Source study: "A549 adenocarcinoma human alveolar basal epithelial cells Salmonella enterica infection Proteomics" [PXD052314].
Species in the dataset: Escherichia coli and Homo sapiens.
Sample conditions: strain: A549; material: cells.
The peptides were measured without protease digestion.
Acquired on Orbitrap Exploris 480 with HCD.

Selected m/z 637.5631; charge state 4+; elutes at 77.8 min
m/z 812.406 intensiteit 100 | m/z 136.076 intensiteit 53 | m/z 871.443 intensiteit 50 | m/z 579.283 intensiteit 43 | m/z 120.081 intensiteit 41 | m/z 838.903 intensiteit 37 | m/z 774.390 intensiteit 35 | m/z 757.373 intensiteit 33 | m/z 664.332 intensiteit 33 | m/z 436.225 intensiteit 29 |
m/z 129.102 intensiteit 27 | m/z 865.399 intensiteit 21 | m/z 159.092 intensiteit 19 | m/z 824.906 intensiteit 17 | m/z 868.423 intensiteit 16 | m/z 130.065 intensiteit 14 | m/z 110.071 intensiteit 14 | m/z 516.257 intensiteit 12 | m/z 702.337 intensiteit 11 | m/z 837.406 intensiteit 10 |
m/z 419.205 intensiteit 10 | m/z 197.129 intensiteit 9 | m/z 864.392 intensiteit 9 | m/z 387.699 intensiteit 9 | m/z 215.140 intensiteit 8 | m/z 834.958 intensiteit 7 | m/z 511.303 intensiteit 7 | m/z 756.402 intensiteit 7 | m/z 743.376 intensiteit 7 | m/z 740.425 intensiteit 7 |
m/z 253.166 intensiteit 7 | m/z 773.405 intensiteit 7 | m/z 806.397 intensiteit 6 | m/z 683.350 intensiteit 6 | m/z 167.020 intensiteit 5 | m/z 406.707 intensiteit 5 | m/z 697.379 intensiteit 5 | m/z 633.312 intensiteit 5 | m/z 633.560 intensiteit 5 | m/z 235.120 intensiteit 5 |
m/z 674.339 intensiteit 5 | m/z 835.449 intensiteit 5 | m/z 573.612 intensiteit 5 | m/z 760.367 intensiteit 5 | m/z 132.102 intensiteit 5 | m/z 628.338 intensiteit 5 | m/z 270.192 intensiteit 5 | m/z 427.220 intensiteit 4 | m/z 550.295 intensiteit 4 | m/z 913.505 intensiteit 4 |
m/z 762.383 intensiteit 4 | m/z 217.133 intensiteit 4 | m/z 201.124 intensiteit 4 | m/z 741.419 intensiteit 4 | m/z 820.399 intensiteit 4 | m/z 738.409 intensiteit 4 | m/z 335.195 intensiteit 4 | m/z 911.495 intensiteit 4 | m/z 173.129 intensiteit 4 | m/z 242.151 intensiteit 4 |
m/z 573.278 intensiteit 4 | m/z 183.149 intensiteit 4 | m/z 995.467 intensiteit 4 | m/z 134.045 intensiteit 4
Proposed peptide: LRGPSWDPFRDWYPHSRLFD (0.99)
PTMs: none
Formula: C120H163N33O30
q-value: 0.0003
Protein: Heat shock protein beta-1 (HSPB1, P04792)
Residues: 11-30
Precursor neutral mass: 2546.223 Da
Stretches of unproven order: L1-R2, G3-S5, P8-D11, H15-S16, R17-F19
Peak labels:
- 134.045: y1
- 550.295: y4
- 774.390: y6
- 387.699: y6^2
- 871.443: y7
- 436.225: y7^2
- 868.423: y13^2
- 579.283: y13^3
- 270.192: b2
- 511.303: b5
- 697.379: b6
- 812.406: b7
- 406.707: b7^2
- 664.332: b11^2
- 757.373: b12^2
- 838.903: b13^2
- 427.220: y7-H2O^2
- 253.166: b2-NH3
- 633.312: prec-NH3^4
- 235.120: int PH
- 419.205: int FRD
- 516.257: int DPFR
- 702.337: int PFRDW
- 738.409: int PHSRLF
- 865.399: int PFRDWY
- 110.071: imm. H
- 120.081: imm. F
- 136.076: imm. Y
- 159.092: imm. W
- 633.560: prec-NH3^4 iso1